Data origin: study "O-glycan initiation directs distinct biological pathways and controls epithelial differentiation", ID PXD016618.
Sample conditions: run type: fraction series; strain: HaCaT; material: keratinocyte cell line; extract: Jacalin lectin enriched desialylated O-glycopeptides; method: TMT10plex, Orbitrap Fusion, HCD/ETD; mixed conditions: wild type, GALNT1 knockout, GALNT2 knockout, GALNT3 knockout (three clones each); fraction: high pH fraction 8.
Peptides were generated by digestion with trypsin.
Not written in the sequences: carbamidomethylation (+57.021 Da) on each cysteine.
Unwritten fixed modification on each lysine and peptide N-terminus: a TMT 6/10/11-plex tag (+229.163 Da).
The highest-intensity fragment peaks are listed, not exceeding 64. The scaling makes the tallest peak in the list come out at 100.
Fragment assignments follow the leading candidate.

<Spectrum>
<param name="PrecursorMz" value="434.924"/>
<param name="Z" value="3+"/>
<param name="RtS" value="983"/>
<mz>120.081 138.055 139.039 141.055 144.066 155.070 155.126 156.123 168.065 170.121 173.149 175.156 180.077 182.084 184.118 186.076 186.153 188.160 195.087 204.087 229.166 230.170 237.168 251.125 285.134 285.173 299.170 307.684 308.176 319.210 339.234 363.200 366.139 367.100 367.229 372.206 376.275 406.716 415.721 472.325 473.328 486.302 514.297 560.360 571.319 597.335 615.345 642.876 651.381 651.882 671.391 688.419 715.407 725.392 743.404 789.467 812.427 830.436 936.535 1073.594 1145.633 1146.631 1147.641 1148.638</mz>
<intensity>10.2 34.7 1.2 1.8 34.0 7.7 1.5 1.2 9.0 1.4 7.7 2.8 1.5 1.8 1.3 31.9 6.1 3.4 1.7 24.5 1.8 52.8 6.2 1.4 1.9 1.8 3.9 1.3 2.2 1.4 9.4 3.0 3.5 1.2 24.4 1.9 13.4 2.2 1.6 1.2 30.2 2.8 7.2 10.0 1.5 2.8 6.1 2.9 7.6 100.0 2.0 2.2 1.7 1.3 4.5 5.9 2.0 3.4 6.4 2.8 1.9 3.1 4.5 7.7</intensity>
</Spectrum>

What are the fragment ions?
{"y1": 376.275, "y2": 473.328, "y2^2": 237.168, "y3": 560.360, "y4": 688.419, "y5": 789.467, "y6": 936.535, "b1": 367.229, "b1^2": 184.118, "b2": 514.297, "b3": 615.345, "b3^2": 308.176, "b4": 743.404, "b4^2": 372.206, "b5": 830.436, "b5^2": 415.721, "y4-NH3": 671.391, "b3-H2O": 597.335, "b3-H2O^2": 299.170, "b4-H2O": 725.392, "b4-H2O^2": 363.200, "b5-H2O": 812.427, "b5-H2O^2": 406.716, "a1": 339.234, "a2": 486.302, "a4": 715.407, "precursor^2": 651.882, "imm F": 120.081, "cleaved tag": 230.170}

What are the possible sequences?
{"HFTQSPK": 0.98}

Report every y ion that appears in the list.
y1, y2, y3, y4, y5 and y6.

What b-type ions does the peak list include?
b1, b2, b3, b4 and b5.

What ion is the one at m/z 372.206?
Peak at m/z 372.206, assigned b4^2: the first 4 residues (HFTQ), charge 2+.